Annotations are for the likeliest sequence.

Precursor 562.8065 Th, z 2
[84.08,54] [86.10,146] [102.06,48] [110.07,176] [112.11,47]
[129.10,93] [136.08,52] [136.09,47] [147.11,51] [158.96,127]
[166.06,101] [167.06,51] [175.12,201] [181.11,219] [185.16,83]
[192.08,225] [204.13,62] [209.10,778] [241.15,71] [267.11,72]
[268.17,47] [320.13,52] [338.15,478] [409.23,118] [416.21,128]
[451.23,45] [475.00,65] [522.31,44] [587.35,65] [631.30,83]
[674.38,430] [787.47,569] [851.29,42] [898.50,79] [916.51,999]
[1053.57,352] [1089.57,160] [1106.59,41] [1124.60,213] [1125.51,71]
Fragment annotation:
175.12	y1 +R
587.35	y5
674.38	y6 +S
787.47	y7 +I
916.51	y8 +E
1053.57	y9 +H
209.10	b2 +AH
338.15	b3 +E
451.23	b4 +I
898.50	y8-18
320.13	b3-18
181.11	a2
1124.60	precursor
267.11	internal-HE
86.10	imm. L/I
102.06	imm. E
110.07	imm. H
Best hit: AHEISALVER (99%)
Calculated mass: 1123.5986 Da | Mass error: -0.1 ppm | Cleavages seen: 6 of 9 | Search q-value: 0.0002 | Measured neutral mass: 1123.598 Da | Order not shown by the fragments: A6-E9

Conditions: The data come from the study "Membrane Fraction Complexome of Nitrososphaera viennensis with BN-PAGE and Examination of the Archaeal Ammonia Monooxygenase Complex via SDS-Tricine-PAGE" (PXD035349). Organism of origin: Nitrososphaera viennensis EN76. Membrane fractions were isolated by ultracentrifugation, solubilised with DDM and separated by 3-12% BN-PAGE or 15% SDS-Tricine-PAGE. Gel bands were reduced, alkylated and digested with trypsin, chymotrypsin or GluC, then desalted on C18 StageTips. Analysis by nanoLC-MS/MS on a Q Exactive HF-X with HCD. Conditions of this sample: strain: EN76; material: membrane fraction; medium: freshwater medium with ammonium chloride and pyruvate; setting: continuous bioreactor culture; extract: n-dodecyl-beta-D-maltoside solubilised membrane proteins, gel bands. The peptides result from digestion with trypsin. Charge deconvolution was applied to those fragments whose charge was readable.